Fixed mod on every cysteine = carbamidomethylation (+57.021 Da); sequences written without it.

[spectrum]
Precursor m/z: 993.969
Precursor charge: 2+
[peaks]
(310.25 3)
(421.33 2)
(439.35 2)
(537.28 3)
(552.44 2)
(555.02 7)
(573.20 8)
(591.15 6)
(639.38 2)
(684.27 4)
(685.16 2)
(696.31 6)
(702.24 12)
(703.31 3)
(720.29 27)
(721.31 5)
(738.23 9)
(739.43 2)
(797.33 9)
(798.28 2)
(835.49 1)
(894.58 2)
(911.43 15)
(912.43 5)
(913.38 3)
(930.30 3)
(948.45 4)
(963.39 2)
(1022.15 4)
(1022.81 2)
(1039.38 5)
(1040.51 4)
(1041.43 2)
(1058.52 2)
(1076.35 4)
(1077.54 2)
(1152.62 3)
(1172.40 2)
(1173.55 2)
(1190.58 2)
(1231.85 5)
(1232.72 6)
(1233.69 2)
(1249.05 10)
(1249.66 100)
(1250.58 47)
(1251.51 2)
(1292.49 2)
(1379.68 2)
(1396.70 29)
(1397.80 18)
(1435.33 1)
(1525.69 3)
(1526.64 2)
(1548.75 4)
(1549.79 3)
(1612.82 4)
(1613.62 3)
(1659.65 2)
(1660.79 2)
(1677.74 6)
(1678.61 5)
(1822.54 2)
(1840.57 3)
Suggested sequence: SGTESEFPLQNTGSLEYK
Match probability: 0.99
PTMs: none
Monoisotopic mass: 1985.9218 Da
Protein: Teichoic acid poly(glycerol phosphate) polymerase (tagF, P13485)
Peak identities: 310.25 -> y2, 573.20 -> b6-18, 591.15 -> b6, 639.38 -> y5, 696.31 -> y6, 720.29 -> b7-18, 721.31 -> b7-18 M+1, 738.23 -> b7, 797.33 -> y7, 798.28 -> y7 M+1, 911.43 -> y8, 912.43 -> y8 M+1, 930.30 -> b9-18, 948.45 -> b9, 1039.38 -> y9, 1040.51 -> y9 M+1, 1076.35 -> b10, 1077.54 -> b10 M+1, 1152.62 -> y10, 1190.58 -> b11, 1232.72 -> y11-17, 1233.69 -> y11-17 M+1, 1249.66 -> y11, 1250.58 -> y11 M+1, 1379.68 -> y12-17, 1396.70 -> y12, 1397.80 -> y12 M+1, 1525.69 -> y13, 1526.64 -> y13 M+1, 1548.75 -> b15, 1549.79 -> b15 M+1, 1612.82 -> y14, 1613.62 -> y14 M+1, 1677.74 -> b16, 1678.61 -> b16 M+1

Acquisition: The origin of the sample is Bacillus subtilis subsp. subtilis str. 168. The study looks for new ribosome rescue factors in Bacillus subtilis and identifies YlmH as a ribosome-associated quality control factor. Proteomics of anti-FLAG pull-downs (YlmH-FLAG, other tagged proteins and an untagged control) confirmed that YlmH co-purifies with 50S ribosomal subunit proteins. Conditions of this sample: strain: 168; material: cells; medium: LB; extract: anti-FLAG affinity pull-down, in-gel tryptic digest. Digestion protease: trypsin. What were the spectra measured on? Q Exactive Plus. MS2 resolution: low (0.5 m/z tolerance).